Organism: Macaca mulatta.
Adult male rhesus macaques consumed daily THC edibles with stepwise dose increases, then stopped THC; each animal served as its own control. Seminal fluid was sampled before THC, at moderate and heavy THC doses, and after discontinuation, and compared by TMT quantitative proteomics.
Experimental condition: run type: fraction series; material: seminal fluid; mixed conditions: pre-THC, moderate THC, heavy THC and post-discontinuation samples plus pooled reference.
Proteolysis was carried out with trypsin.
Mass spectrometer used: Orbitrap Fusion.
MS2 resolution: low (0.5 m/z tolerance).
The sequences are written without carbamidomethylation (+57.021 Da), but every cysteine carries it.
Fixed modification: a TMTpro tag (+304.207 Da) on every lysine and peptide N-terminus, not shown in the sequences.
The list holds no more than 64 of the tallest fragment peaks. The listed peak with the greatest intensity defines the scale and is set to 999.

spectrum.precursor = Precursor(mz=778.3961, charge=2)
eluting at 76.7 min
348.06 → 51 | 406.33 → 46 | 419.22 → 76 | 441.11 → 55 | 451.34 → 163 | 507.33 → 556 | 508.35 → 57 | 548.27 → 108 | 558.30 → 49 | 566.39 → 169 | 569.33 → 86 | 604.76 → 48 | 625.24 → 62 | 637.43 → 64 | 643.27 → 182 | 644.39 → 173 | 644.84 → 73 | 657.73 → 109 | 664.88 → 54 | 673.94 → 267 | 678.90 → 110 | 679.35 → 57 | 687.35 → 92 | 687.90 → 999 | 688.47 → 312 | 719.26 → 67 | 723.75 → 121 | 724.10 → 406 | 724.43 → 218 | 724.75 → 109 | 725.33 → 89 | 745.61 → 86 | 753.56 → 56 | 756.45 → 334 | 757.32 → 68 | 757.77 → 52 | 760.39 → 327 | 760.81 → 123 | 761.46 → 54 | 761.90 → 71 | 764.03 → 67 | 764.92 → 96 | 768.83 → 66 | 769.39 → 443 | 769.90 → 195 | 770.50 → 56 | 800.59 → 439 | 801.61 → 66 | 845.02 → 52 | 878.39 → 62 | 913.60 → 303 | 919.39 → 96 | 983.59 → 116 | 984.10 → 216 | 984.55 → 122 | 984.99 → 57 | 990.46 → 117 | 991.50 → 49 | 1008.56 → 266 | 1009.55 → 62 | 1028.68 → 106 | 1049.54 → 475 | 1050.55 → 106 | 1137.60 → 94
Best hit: TTPPVLDSDGSY
Chance of being right: 99%
Mods: only the fixed ones | Molecular formula: C62[13C]7H107N13[15N]2O25 | Monoisotopic mass: 1554.7738 Da | Matched intensity: 33% | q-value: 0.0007 | Measured neutral mass: 1554.778 Da | Order taken from the database: P3-V5, D9-Y12
Ions assigned: b2+ at 507.33; y10+ at 1049.54; p-H2O++ at 769.39; b5+ at 800.59; y7+ at 756.45; b6+ at 913.60; y6+ at 643.27; y10+ 13C at 1050.55; b7+ at 1028.68; y7+ 13C at 757.32; b5+ 13C at 801.61; y6-H2O+ at 625.24; b2+ 13C at 508.35; y4+ at 441.11; b1+ at 406.33